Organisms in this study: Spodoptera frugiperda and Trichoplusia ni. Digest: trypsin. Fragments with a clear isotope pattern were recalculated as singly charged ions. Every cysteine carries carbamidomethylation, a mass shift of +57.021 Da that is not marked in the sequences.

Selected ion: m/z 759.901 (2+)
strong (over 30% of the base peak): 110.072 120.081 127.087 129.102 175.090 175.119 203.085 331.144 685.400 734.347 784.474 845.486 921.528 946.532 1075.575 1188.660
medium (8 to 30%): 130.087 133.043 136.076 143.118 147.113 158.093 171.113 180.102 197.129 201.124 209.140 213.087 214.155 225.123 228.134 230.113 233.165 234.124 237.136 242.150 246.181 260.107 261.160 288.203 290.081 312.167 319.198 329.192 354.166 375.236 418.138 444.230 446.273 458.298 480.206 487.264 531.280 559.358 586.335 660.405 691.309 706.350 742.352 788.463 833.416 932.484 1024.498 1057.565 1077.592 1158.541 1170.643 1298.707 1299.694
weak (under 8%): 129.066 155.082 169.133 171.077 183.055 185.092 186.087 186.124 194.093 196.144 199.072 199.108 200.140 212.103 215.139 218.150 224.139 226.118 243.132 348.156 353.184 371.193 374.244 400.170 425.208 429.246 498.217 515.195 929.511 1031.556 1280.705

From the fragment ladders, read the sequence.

Precursor (2+) at m/z 759.901: neutral mass 1517.787 Da.

y-ion ladder, read starting at the C-terminus, from H2O plus a proton (19.018):
y1 175.119: +156.101 = R
y2 288.203: +113.084 = L/I
y3 375.236: +87.033 = S
y4 446.273: +71.037 = A
y5 559.358: +113.085 = L/I
y6 660.405: +101.047 = T
y7 788.463: +128.058 = Q
y8 845.486: +57.023 = G
y9 946.532: +101.046 = T
y10 1075.575: +129.043 = E
y11 1188.660: +113.085 = L/I
Delta (MH+ - last y): 330.13 = an open gap

b series | from N-terminus | start H+ (1.007):
b2 203.085: +202.078 = maybe A + M, or D + S, or T + T; order not shown
b3 331.144: +128.059 = Q
b4 444.230: +113.086 = L/I

Partial sequence: [202.078]QLETGQTLASLR. Each L may be isoleucine.

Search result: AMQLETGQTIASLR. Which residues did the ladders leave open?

Gap 202.078 -> AM (202.078)
The whole peptide comes to 1517.787 Da, against 1517.787 measured.

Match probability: 99%
Labelled peaks:
- y1-NH3, 158.093
- a2, 175.090
- y1, 175.119
- b2, 203.085
- y2, 288.203
- b3, 331.144
- internal-QLE-H2O, 353.184
- internal-QLE, 371.193
- y3, 375.236
- y4-NH3, 429.246
- b4, 444.230
- y4, 446.273
- y5, 559.358
- y6, 660.405
- y7, 788.463
- y8, 845.486
- y9-NH3, 929.511
- y9, 946.532
- y10-H2O, 1057.565
- y10, 1075.575
- y11-H2O, 1170.643
- y11, 1188.660
- y12-H2O, 1298.707
- y12-NH3, 1299.694